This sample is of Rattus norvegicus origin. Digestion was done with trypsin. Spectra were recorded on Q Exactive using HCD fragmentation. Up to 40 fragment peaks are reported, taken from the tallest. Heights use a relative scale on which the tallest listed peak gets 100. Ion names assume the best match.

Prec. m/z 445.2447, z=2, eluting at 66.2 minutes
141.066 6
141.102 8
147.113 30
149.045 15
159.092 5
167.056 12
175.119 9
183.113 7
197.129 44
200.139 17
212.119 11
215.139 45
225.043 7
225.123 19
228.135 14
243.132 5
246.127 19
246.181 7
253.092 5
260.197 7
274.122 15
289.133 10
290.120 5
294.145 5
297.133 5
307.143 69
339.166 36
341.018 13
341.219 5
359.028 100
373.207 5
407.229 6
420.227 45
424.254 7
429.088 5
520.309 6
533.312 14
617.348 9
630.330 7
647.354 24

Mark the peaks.
147.113: y1; 200.139: LN-28 internal; 215.139: a2; 225.123: b2-18; 228.135: LN internal; 243.132: b2; 246.127: IC[Carbamidomethyl]-28 internal; 274.122: IC[Carbamidomethyl] internal; 289.133: y2-18; 290.120: y2-17; 307.143: y2; 339.166: b3-18; 341.219: LNI internal; 420.227: y3; 533.312: y4; 630.330: y5-17; 647.354: y5

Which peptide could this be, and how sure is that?
ELNIIC[Carbamidomethyl]K
Chance of being right: 99%

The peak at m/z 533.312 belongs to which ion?
The peak at m/z 533.312 is y4: the last 4 residues (IICK), charge 1+.

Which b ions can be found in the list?
b2.

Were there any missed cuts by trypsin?
No missed sites.